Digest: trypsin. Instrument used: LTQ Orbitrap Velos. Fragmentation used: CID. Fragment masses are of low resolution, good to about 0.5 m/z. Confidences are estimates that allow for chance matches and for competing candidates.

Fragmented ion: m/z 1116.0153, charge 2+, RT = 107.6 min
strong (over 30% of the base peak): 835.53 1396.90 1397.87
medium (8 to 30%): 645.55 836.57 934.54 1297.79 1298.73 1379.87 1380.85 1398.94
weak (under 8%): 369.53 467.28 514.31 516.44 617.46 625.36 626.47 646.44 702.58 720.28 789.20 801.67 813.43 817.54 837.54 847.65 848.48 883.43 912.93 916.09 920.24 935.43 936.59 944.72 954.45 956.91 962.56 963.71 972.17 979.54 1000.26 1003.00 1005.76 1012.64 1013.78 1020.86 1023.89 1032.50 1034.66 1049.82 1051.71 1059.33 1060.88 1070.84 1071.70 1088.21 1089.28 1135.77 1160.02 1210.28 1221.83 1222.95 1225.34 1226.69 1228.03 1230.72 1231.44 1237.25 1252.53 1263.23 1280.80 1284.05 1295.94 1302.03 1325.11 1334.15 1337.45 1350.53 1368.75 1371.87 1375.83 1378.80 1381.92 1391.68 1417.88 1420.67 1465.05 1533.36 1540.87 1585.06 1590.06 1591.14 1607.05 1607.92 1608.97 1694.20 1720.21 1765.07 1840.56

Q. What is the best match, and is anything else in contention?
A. QVRFNSDDATYVPISAFEGD (99%)

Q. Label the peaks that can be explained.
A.
y4: 467.28
b4-NH3: 514.31
a5: 617.46
y6: 625.36
y6 isotope: 626.47
b5: 645.55
b5 isotope: 646.44
y8-H2O: 817.54
y8: 835.53
y8 isotope: 836.57
b7: 847.65
y9: 934.54
y9 isotope: 935.43
b8-H2O: 944.72
b8: 962.56
b11-NH3: 1280.80
b11: 1297.79
b12-H2O: 1378.80
b12-NH3: 1379.87
b12-NH3 isotope: 1380.85
b12: 1396.90
b12 isotope: 1397.87
b14-NH3: 1590.06
b14-NH3 isotope: 1591.14
b14: 1607.05
b14 isotope: 1607.92
b16: 1765.07

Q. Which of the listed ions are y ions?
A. y4, y6, y8 and y9.

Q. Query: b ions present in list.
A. b5, b7, b8, b11, b12, b14 and b16.

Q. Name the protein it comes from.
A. Elongation factor 1-alpha (tuf, A0A6C0USX6), residues 170 to 189; it is shared, with other genes numbering 1.